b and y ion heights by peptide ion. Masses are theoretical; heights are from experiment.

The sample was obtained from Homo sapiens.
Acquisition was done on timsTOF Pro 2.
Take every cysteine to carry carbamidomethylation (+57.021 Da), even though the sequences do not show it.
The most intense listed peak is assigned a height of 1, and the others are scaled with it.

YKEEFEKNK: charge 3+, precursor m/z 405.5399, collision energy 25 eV
794.404 | 0.27 = y(6)
665.362 | 1.00 = y(5)
518.293 | 0.56 = y(4)
421.208 | 0.57 = b(3)
389.251 | 0.49 = y(3)
333.184 | 0.46 = y(5)^2
292.166 | 0.70 = b(2)

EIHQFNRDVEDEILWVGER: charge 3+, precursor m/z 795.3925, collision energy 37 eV
1625.755 | 0.08 = b(13)
1512.671 | 0.20 = b(12)
1344.679 | 0.19 = y(11)
1268.602 | 0.08 = b(10)
1245.611 | 0.09 = y(10)
1116.568 | 0.40 = y(9)
1071.522 | 0.60 = y(17)^2
1040.491 | 0.24 = b(8)
1002.992 | 0.31 = y(16)^2
1001.541 | 0.35 = y(8)
938.963 | 0.20 = y(15)^2
925.464 | 0.39 = b(7)
872.499 | 0.17 = y(7)
869.923 | 0.31 = b(14)^2
865.429 | 0.23 = y(14)^2
813.381 | 0.24 = b(13)^2
808.407 | 0.39 = y(13)^2
759.415 | 0.78 = y(6)
756.839 | 0.55 = b(12)^2
692.318 | 0.46 = b(11)^2
655.320 | 0.20 = b(5)
646.331 | 0.80 = y(5)
634.805 | 0.54 = b(10)^2
570.283 | 0.09 = b(9)^2
520.749 | 0.35 = b(8)^2
508.251 | 0.39 = b(4)
463.236 | 0.39 = b(7)^2
460.251 | 0.39 = y(4)
380.211 | 0.43 = y(6)^2
380.193 | 0.56 = b(3)
361.183 | 0.49 = y(3)
323.669 | 1.00 = y(5)^2

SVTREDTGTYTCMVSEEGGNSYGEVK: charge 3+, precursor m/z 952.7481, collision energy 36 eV
1601.693 | 0.42 = b(14)
1502.625 | 0.08 = b(13)
1371.584 | 0.23 = b(12)
1355.566 | 0.28 = b(25)^2
1354.612 | 0.16 = y(13)
1306.032 | 0.09 = b(24)^2
1255.544 | 0.52 = y(12)
1211.554 | 0.08 = b(11)
1168.512 | 0.17 = y(11)
1110.506 | 0.22 = b(10)
1087.952 | 0.34 = b(20)^2
1039.469 | 0.48 = y(10)
1030.930 | 0.18 = b(19)^2
1002.420 | 0.25 = b(18)^2
973.909 | 0.68 = b(17)^2
955.401 | 0.34 = y(17)^2
947.443 | 0.34 = b(9)
910.427 | 0.45 = y(9)
909.388 | 0.10 = b(16)^2
853.405 | 0.55 = y(8)
846.395 | 0.09 = b(8)
844.866 | 0.33 = b(15)^2
823.345 | 0.21 = y(15)^2
801.350 | 0.39 = b(14)^2
796.384 | 0.22 = y(7)
751.816 | 0.35 = b(13)^2
686.296 | 0.32 = b(12)^2
682.341 | 0.43 = y(6)
677.810 | 0.11 = y(13)^2
628.276 | 0.48 = y(12)^2
606.281 | 0.26 = b(11)^2
595.309 | 0.08 = y(5)
584.759 | 0.24 = y(11)^2
573.299 | 0.17 = b(5)
520.238 | 0.54 = y(10)^2
444.257 | 0.21 = b(4)
432.245 | 1.00 = y(4)
375.224 | 0.38 = y(3)
246.181 | 0.32 = y(2)

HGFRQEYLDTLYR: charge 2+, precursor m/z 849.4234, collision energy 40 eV
1146.533 | 0.70 = b(9)
1031.506 | 0.73 = b(8)
943.488 | 0.33 = y(7)
780.425 | 0.16 = y(6)
755.358 | 0.39 = b(6)
626.316 | 0.79 = b(5)
552.314 | 1.00 = y(4)
338.182 | 0.70 = y(2)

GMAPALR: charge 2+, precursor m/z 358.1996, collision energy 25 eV
658.370 | 0.04 = y(6)
527.330 | 0.73 = y(5)
456.293 | 1.00 = y(4)
359.240 | 0.45 = y(3)
288.203 | 0.27 = y(2)
189.069 | 0.21 = b(2)

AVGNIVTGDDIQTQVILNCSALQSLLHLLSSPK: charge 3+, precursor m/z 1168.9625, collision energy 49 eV
1624.854 | 0.54 = b(16)
1587.845 | 0.36 = b(30)^2
1582.355 | 0.23 = y(29)^2
1525.813 | 0.50 = y(28)^2
1476.279 | 0.44 = y(27)^2
1425.755 | 0.12 = y(26)^2
1412.702 | 0.24 = b(14)
1406.837 | 0.20 = y(13)
1397.244 | 0.47 = y(25)^2
1339.731 | 0.43 = y(24)^2
1335.799 | 0.10 = y(12)
1225.675 | 0.13 = y(22)^2
1222.715 | 0.10 = y(11)
1183.595 | 0.29 = b(12)
1161.646 | 0.23 = y(21)^2
1094.657 | 0.32 = y(10)
1047.093 | 0.56 = y(19)^2
941.017 | 0.23 = y(17)^2
781.457 | 0.10 = y(7)
655.377 | 0.53 = b(7)
644.398 | 0.20 = y(6)
554.330 | 0.26 = b(6)
531.314 | 0.24 = y(5)
455.261 | 0.45 = b(5)
418.230 | 0.39 = y(4)
342.177 | 1.00 = b(4)
331.198 | 0.61 = y(3)
244.166 | 0.48 = y(2)
228.134 | 0.25 = b(3)

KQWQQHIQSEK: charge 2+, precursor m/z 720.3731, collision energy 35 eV
1311.644 | 0.12 = y(10)
1293.633 | 0.24 = b(10)
1183.585 | 0.39 = y(9)
1077.559 | 0.34 = b(8)
869.448 | 0.12 = y(7)
604.330 | 1.00 = y(5)
571.299 | 0.58 = b(4)
491.246 | 0.70 = y(4)

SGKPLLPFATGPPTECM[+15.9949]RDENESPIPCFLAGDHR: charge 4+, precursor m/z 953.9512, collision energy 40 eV
1451.631 | 0.42 = y(25)^2
1401.107 | 0.06 = y(24)^2
1371.149 | 0.07 = b(25)^2
1282.636 | 0.35 = y(11)
1266.081 | 0.35 = b(23)^2
1185.583 | 0.07 = y(10)
1158.043 | 0.16 = b(21)^2
1072.499 | 0.16 = y(9)
1069.604 | 0.14 = b(11)
975.447 | 0.12 = y(8)
871.402 | 0.18 = y(15)^2
840.498 | 0.48 = b(8)
815.416 | 0.36 = y(7)
747.404 | 0.33 = b(15)^2
668.347 | 0.28 = y(6)
641.822 | 0.31 = y(11)^2
596.377 | 0.33 = b(6)
555.263 | 0.25 = y(5)
536.753 | 1.00 = y(9)^2
535.306 | 0.15 = b(11)^2
488.227 | 0.15 = y(8)^2
483.293 | 0.25 = b(5)
456.271 | 0.07 = b(9)^2
408.212 | 0.23 = y(7)^2
347.218 | 0.65 = b(7)^2
312.178 | 0.31 = y(2)

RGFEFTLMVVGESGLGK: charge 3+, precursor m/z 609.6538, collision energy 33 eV
1081.550 | 0.21 = b(9)
982.482 | 0.71 = b(8)
976.513 | 0.21 = y(10)
851.441 | 0.71 = b(7)
746.404 | 1.00 = y(8)
738.357 | 0.52 = b(6)
647.336 | 0.96 = y(7)
590.314 | 0.50 = y(6)
490.241 | 0.25 = b(4)
461.272 | 0.88 = y(5)
374.240 | 0.23 = y(4)

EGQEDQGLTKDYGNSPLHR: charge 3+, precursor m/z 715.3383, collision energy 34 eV
1421.618 | 0.05 = b(13)
1201.533 | 0.12 = b(11)
1186.596 | 0.07 = y(10)
1058.501 | 0.22 = y(9)
1007.982 | 0.35 = y(18)^2
979.472 | 0.10 = y(17)^2
943.474 | 0.20 = y(8)
915.442 | 0.35 = y(16)^2
857.364 | 0.11 = b(8)
850.921 | 0.24 = y(15)^2
793.408 | 0.52 = y(14)^2
780.411 | 0.52 = y(7)
744.279 | 0.07 = b(7)
729.378 | 0.36 = y(13)^2
723.390 | 0.56 = y(6)
700.868 | 0.17 = y(12)^2
687.258 | 0.32 = b(6)
644.326 | 0.64 = y(11)^2
609.347 | 0.45 = y(5)
601.270 | 0.50 = b(11)^2
593.802 | 0.33 = y(10)^2
559.199 | 0.20 = b(5)
529.754 | 0.74 = y(9)^2
522.315 | 1.00 = y(4)
472.241 | 0.53 = y(8)^2
444.173 | 0.06 = b(4)
425.262 | 0.12 = y(3)
315.130 | 0.06 = b(3)
312.178 | 0.46 = y(2)
305.177 | 0.06 = y(5)^2
261.661 | 0.37 = y(4)^2

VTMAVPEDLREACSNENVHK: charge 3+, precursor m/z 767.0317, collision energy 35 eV
1472.687 | 0.04 = b(13)
1187.511 | 0.33 = y(10)
1100.510 | 0.09 = y(19)^2
1076.991 | 0.23 = b(19)^2
1049.986 | 0.28 = y(18)^2
987.431 | 0.04 = y(8)
984.466 | 0.47 = y(17)^2
948.947 | 0.29 = y(16)^2
899.413 | 0.71 = y(15)^2
850.886 | 0.19 = y(14)^2
728.852 | 0.16 = y(12)^2
672.310 | 0.19 = y(11)^2
599.322 | 0.33 = b(6)
594.259 | 0.09 = y(10)^2
529.738 | 0.17 = y(9)^2
502.269 | 0.29 = b(5)
403.201 | 1.00 = b(4)
332.164 | 0.21 = b(3)
284.172 | 0.27 = y(2)